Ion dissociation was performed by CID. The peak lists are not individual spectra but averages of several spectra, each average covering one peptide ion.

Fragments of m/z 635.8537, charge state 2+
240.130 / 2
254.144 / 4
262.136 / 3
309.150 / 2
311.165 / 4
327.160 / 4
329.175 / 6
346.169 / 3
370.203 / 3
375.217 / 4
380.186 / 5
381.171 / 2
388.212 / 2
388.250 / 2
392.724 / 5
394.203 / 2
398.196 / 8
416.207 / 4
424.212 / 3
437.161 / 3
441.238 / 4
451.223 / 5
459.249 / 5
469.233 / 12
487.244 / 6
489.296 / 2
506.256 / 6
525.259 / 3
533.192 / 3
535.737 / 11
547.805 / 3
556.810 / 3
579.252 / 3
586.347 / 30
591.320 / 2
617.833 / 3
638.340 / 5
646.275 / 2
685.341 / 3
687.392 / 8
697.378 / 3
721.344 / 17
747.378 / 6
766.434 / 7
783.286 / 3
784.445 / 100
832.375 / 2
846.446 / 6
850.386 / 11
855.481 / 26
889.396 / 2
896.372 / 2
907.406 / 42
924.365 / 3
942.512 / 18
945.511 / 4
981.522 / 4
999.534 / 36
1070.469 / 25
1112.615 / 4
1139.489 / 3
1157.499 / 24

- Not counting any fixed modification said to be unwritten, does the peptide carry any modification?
  No.

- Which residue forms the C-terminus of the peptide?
  Lysine (K).

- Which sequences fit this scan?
  ASLGSAPTPTQLK (very strong, 99%)

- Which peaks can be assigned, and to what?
  254.144: b3-18, 309.150: int(PTQ-18), 311.165: b4-18, 327.160: int(PTQ), 329.175: b4, 388.212: a5, 388.250: y3, 392.724: y7^2+, 398.196: b5-18, 416.207: b5, 459.249: a6, 469.233: b6-18, 487.244: b6, 489.296: y4, 525.259: int(PTPTQ), 547.805: y11-18^2+, 556.810: y11^2+, 586.347: y5, 591.320: y12-18^2+, 638.340: int(PTPTQL), 685.341: b8, 687.392: y6, 766.434: y7-18, 784.445: y7, 855.481: y8, 942.512: y9, 981.522: y10-18, 999.534: y10, 1112.615: y11

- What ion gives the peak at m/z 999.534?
  m/z 999.534 is y10: the last 10 residues (GSAPTPTQLK), charge 1+.